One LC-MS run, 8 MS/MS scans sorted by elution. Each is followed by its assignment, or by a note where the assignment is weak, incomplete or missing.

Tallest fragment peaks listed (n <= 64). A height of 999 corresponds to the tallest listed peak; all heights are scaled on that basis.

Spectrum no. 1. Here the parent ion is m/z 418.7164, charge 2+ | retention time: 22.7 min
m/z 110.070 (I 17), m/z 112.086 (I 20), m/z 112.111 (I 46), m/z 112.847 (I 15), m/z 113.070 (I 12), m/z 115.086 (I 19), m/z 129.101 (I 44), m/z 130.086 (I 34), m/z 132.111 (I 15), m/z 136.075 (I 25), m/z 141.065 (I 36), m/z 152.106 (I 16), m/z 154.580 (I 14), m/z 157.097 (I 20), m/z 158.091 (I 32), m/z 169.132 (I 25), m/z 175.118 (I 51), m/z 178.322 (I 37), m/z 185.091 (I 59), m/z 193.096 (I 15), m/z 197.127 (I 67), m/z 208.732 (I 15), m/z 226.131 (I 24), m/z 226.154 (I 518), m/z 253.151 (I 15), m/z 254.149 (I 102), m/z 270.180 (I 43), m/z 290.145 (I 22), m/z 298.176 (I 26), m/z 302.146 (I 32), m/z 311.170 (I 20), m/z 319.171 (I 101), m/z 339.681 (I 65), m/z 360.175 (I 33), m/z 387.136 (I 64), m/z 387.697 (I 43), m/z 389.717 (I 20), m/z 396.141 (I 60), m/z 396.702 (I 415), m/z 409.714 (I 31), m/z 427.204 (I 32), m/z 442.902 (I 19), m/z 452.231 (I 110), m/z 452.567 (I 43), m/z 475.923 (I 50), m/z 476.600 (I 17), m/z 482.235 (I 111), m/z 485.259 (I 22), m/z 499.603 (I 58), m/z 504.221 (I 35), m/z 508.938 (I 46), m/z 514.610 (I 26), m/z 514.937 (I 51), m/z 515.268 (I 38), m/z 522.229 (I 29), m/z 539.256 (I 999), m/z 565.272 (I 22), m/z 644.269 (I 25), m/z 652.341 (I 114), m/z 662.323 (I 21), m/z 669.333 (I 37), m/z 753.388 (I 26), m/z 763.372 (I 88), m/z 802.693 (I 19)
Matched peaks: 175.118 -> y1+; 319.171 -> y3+; 482.235 -> y4+; 539.256 -> y5+; 652.341 -> y6+; 753.388 -> y7+; 185.091 -> b2+; 298.176 -> b3+; 158.091 -> y1-NH3+; 302.146 -> y3-NH3+; 522.229 -> y5-NH3+; 157.097 -> a2+; 270.180 -> a3+; 409.714 -> precursor-H2O++; 112.086 -> R-NH3 immonium; 136.075 -> Y immonium
Interpretation: T[Dehydrated]TIGYGSR (confidence 0.85); TT[Dehydrated]IGYGSR (confidence 0.05)
These differ only in where the modification sits.
Chemical formula: C36H57N11O12; Mass error: -0.7 ppm; Order taken from the database: G6-S7

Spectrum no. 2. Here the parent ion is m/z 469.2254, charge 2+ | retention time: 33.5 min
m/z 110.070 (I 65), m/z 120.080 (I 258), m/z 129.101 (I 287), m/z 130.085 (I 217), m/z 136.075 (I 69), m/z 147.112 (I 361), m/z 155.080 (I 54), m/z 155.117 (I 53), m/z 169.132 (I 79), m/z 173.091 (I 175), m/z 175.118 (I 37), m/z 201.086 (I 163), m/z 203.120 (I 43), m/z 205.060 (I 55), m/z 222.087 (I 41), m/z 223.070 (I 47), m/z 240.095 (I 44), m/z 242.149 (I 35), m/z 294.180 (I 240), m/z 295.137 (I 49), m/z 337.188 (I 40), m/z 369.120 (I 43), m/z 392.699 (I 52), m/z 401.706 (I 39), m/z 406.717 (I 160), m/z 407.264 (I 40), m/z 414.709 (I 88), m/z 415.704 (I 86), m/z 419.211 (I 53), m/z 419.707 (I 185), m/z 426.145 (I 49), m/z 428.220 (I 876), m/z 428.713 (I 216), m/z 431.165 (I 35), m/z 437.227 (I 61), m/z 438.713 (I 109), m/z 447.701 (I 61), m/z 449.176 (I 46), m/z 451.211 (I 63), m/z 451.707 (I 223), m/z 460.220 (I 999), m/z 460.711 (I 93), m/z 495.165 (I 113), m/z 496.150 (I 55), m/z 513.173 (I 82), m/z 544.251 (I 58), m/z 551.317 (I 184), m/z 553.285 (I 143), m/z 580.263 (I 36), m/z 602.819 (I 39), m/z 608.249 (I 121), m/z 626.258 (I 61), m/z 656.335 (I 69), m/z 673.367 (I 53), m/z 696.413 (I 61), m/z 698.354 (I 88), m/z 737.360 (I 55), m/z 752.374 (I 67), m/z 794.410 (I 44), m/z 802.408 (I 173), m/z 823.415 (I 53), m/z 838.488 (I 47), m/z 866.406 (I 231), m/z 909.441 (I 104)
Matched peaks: nothing assigned
Interpretation: unknown

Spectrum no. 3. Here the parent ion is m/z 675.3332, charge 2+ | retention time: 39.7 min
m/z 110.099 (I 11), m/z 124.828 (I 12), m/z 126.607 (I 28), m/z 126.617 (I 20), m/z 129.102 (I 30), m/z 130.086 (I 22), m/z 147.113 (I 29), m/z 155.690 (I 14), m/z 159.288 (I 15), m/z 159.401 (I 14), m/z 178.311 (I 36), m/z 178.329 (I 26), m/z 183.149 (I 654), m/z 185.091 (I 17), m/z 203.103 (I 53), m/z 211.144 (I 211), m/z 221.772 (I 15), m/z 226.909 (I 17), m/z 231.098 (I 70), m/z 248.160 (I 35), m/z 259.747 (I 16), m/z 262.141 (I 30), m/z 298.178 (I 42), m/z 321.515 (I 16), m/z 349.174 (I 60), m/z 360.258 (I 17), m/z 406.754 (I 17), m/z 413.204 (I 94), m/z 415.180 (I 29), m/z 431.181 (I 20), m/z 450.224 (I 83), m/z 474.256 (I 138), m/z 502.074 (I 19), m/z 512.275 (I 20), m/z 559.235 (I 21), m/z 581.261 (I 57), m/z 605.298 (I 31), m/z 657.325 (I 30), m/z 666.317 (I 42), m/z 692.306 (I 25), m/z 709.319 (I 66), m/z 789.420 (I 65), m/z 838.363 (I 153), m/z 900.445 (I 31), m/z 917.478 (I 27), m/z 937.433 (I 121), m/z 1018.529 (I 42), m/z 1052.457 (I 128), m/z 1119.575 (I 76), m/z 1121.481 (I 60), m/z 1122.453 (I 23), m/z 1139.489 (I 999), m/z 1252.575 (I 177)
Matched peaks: 147.113 -> y1+; 248.160 -> y2+; 474.256 -> y4+; 605.298 -> y5+; 789.420 -> y7+; 917.478 -> y8+; 1018.529 -> y9+; 1119.575 -> y10+; 231.098 -> b2+; 129.102 -> y1-H2O+; 130.086 -> y1-NH3+; 900.445 -> y8-NH3+; 415.180 -> b4-H2O+; 203.103 -> a2+
Interpretation: TETTQIAMPETK (confidence 0.99)
Chemical formula: C56H96N14O22S; Mass error: -1.9 ppm; Cleavage: one end was not made by the enzyme; Order taken from the database: T1-E2, I6-A7, P9-E10

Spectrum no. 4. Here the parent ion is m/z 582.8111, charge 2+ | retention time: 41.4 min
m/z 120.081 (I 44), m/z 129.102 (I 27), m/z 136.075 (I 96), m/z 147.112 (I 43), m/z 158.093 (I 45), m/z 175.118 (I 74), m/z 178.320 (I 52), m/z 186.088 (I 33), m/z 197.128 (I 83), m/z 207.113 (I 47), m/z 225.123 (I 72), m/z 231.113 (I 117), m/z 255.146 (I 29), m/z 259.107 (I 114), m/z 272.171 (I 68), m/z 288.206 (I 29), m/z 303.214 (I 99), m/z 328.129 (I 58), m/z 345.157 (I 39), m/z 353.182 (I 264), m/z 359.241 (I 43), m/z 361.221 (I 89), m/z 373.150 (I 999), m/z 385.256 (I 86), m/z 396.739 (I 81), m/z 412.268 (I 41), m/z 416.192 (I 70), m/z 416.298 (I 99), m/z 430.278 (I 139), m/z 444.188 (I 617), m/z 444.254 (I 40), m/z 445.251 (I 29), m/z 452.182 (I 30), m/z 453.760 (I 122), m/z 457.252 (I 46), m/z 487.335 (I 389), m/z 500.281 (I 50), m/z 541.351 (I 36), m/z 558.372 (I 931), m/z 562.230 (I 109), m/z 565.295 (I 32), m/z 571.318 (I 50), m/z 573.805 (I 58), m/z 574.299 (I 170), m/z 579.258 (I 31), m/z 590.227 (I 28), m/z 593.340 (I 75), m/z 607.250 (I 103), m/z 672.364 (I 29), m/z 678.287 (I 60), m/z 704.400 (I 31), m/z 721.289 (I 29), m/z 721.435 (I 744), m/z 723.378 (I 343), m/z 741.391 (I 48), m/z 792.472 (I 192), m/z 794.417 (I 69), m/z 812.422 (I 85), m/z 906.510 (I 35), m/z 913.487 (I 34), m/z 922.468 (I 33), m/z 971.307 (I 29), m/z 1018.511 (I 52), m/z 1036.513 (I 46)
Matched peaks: 147.112 -> y1+; 303.214 -> y2+; 416.298 -> y3+; 487.335 -> y4+; 558.372 -> y5+; 721.435 -> y6+; 361.221 -> y6++; 792.472 -> y7+; 396.739 -> y7++; 906.510 -> y8+; 453.760 -> y8++; 259.107 -> b2+; 373.150 -> b3+; 444.188 -> b4+; 607.250 -> b5+; 678.287 -> b6+; 1018.511 -> b9+; 129.102 -> y1-H2O+; 445.251 -> y8-NH3++; 590.227 -> b5-NH3+; 231.113 -> a2+; 345.157 -> a3+; 416.192 -> a4+; 579.258 -> a5+; 573.805 -> precursor-H2O++; 574.299 -> precursor-NH3++; 158.093 -> int NA-CO; 186.088 -> int NA; 412.268 -> int AALR; 120.081 -> F immonium; 136.075 -> Y immonium
Interpretation: [Glu->pyro-Glu]-EFNAYAALRK (confidence 0.75)

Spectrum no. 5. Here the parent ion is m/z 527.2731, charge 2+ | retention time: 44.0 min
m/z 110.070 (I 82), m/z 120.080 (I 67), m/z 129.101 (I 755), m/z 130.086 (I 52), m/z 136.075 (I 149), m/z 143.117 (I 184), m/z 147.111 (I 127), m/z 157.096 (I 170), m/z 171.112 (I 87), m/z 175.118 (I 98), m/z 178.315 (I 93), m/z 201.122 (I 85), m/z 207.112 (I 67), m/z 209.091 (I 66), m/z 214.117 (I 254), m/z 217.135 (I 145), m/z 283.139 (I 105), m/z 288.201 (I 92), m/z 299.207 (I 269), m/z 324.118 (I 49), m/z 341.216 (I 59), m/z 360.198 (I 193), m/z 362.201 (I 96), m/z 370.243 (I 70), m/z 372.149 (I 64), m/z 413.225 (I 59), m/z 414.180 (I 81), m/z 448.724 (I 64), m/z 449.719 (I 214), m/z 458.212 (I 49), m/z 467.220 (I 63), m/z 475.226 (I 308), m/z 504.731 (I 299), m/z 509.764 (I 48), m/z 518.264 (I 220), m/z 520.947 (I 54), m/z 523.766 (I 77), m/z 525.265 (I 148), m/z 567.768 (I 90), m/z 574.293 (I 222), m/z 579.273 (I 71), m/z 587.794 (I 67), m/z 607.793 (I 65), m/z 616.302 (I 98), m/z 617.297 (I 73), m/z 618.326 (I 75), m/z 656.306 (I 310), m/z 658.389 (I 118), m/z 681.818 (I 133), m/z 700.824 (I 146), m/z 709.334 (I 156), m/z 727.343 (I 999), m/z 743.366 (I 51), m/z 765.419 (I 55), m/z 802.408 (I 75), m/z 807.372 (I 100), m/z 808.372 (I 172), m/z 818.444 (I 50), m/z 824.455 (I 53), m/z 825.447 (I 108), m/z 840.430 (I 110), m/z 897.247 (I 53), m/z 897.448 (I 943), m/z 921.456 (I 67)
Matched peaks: 147.111 -> y1+; 362.201 -> y3+; 525.265 -> y4+; 656.306 -> y5+; 727.343 -> y6+; 840.430 -> y7+; 897.448 -> y8+; 157.096 -> b2+; 214.117 -> b3+; 130.086 -> y1-NH3+; 709.334 -> y6-H2O+; 129.101 -> a2+; 518.264 -> precursor-H2O++; 143.117 -> int GL-CO; 171.112 -> int GL; 341.216 -> int VGLA; 136.075 -> Y immonium
Interpretation: GVGLAMYNTK (confidence 0.99)
Chemical formula: C46H76N12O14S; Mass error: -0.8 ppm; Cleavage: one end was not made by the enzyme; Order taken from the database: G1-V2, N8-T9

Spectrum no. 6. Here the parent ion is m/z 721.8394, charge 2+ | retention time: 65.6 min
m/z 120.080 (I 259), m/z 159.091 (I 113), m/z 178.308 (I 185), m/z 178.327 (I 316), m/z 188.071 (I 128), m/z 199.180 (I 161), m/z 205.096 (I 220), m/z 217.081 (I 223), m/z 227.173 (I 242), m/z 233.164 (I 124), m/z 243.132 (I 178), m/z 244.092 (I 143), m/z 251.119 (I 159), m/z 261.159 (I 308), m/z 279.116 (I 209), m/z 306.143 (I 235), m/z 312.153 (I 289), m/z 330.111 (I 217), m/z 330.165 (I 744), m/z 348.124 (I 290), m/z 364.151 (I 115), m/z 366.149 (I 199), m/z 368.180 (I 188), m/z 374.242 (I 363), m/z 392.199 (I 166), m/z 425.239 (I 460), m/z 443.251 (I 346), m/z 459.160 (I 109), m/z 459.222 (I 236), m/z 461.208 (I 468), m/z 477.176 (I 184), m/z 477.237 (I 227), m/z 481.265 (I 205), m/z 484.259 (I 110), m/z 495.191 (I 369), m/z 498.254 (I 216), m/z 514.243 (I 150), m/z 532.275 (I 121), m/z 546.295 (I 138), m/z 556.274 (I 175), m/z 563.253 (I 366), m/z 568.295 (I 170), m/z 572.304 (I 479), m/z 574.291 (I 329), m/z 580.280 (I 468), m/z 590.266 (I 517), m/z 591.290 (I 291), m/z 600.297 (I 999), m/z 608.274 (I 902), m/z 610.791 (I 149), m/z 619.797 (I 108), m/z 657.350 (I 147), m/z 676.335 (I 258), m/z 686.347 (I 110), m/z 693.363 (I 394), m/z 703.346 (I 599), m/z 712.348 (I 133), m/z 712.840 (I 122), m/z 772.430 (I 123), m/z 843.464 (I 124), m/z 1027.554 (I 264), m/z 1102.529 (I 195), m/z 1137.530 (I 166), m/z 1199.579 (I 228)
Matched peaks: 205.096 -> y1+; 306.143 -> y2+; 514.243 -> y4+; 1102.529 -> y9+; 1199.579 -> y10+; 600.297 -> y10++; 244.092 -> b3+; 1137.530 -> b11+; 619.797 -> b12++; 568.295 -> y10-CH4SO++; 591.290 -> y10-H2O++; 610.791 -> b12-H2O++; 712.840 -> precursor-H2O++; 159.091 -> W immonium
Interpretation: AGDPSM[Oxidation]QLLHATW (confidence 0.65)

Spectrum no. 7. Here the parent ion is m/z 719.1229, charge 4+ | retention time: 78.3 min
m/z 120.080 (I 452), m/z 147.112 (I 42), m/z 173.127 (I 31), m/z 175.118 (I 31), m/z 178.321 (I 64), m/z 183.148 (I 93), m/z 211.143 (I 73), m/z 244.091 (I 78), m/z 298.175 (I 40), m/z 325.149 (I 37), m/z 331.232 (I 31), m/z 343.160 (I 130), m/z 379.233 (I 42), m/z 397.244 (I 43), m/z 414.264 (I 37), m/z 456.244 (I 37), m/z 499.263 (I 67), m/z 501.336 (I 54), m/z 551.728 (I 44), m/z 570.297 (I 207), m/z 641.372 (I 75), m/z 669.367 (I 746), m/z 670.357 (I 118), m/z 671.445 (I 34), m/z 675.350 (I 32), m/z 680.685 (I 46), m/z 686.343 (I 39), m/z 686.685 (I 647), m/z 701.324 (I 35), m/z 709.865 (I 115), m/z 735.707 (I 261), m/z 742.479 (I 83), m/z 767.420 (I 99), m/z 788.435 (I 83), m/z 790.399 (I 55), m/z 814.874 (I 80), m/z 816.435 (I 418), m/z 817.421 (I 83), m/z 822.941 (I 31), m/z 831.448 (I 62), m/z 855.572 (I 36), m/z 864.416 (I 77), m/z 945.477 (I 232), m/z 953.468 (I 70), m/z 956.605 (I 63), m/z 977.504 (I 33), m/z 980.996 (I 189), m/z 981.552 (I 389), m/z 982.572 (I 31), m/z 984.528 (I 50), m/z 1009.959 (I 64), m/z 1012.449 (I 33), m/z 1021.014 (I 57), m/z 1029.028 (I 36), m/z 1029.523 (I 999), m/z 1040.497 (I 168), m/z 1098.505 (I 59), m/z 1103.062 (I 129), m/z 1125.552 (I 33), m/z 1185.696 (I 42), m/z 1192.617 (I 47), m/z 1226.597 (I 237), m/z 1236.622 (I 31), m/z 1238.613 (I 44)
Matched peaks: 147.112 -> y1+; 331.232 -> y3+; 501.336 -> y5+; 671.445 -> y7+; 742.479 -> y8+; 855.572 -> y9+; 956.605 -> y10+; 767.420 -> y16++; 831.448 -> y17++; 945.477 -> y18++; 980.996 -> y19++; 1029.523 -> y20++; 686.685 -> y20+++; 1103.062 -> y21++; 735.707 -> y21+++; 499.263 -> b4+; 570.297 -> b5+; 669.367 -> b6+; 816.435 -> b7+; 984.528 -> b9+; 1009.959 -> b18++; 822.941 -> y17-NH3++; 1021.014 -> y20-NH3++; 1236.622 -> y24-H2O++; 641.372 -> a6+; 788.435 -> a7+; 343.160 -> int IND; 120.080 -> F immonium
Interpretation: RINDAVFPAC[Nethylmaleimide]QGGPHN[Deamidated]NTIAAVAVALK (confidence 0.50); RINDAVFPAC[Nethylmaleimide]QGGPHNN[Deamidated]TIAAVAVALK (confidence 0.50)
These differ only in where the modification sits.

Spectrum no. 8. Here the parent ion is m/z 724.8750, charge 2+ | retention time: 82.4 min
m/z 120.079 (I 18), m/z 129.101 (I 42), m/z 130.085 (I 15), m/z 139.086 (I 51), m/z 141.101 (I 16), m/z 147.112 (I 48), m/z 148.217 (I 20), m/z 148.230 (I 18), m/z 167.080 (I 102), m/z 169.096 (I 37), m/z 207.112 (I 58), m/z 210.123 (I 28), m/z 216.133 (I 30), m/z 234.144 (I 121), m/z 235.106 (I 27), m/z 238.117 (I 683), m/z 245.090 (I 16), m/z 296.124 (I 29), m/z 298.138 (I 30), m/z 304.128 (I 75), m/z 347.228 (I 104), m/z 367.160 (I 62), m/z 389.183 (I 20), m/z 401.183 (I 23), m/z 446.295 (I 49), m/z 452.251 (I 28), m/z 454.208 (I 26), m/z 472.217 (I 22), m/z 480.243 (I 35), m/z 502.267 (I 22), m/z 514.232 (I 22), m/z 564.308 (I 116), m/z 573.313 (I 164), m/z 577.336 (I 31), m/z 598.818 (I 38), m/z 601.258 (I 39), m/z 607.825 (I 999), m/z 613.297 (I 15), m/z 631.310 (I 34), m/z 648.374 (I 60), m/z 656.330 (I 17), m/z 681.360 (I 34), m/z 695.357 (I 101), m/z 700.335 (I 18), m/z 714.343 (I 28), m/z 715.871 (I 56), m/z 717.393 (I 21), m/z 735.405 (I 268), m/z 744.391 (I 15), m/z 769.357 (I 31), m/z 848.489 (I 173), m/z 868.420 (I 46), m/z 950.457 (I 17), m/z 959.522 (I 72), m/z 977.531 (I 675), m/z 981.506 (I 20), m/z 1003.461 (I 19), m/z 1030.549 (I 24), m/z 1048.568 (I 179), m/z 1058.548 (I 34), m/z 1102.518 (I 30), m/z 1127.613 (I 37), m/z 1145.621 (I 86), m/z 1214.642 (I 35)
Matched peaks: 147.112 -> y1+; 234.144 -> y2+; 347.228 -> y3+; 446.295 -> y4+; 577.336 -> y5+; 648.374 -> y6+; 735.405 -> y7+; 848.489 -> y8+; 977.531 -> y9+; 1048.568 -> y10+; 1145.621 -> y11+; 573.313 -> y11++; 1214.642 -> y12+; 607.825 -> y12++; 681.360 -> y13++; 235.106 -> b2+; 304.128 -> b3+; 401.183 -> b4+; 472.217 -> b5+; 601.258 -> b6+; 714.343 -> b7+; 1003.461 -> b10+; 1102.518 -> b11+; 129.101 -> y1-H2O+; 130.085 -> y1-NH3+; 216.133 -> y2-H2O+; 717.393 -> y7-H2O+; 959.522 -> y9-H2O+; 1030.549 -> y10-H2O+; 1127.613 -> y11-H2O+; 564.308 -> y11-H2O++; 598.818 -> y12-H2O++; 454.208 -> b5-H2O+; 207.112 -> a2+; 715.871 -> precursor-H2O++; 139.086 -> int S[Dehydrated]P-CO; 141.101 -> int PA-CO; 167.080 -> int S[Dehydrated]P; 169.096 -> int PA; 238.117 -> int S[Dehydrated]PA; 298.138 -> int PAE; 367.160 -> int S[Dehydrated]PAE; 389.183 -> int SAMV; 120.079 -> F immonium
Interpretation: SFS[Dehydrated]PAEISAMVLSK (confidence 0.90)
Chemical formula: C65H105N15O20S; Mass error: -1.8 ppm; Order taken from the database: none

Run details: Species listed for the study: Yarrowia lipolytica and Rhodotorula toruloides. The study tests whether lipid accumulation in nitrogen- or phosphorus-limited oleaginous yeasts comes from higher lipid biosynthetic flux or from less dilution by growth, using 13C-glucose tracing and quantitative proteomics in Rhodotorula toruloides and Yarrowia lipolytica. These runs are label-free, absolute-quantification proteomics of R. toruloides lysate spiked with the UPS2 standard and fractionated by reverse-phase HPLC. Recorded for this sample: strain: IFO0880; material: cells; method: label-free data-dependent acquisition, Orbitrap Fusion Lumos. Protein digestion was performed with trypsin. Spectra were acquired by HCD fragmentation.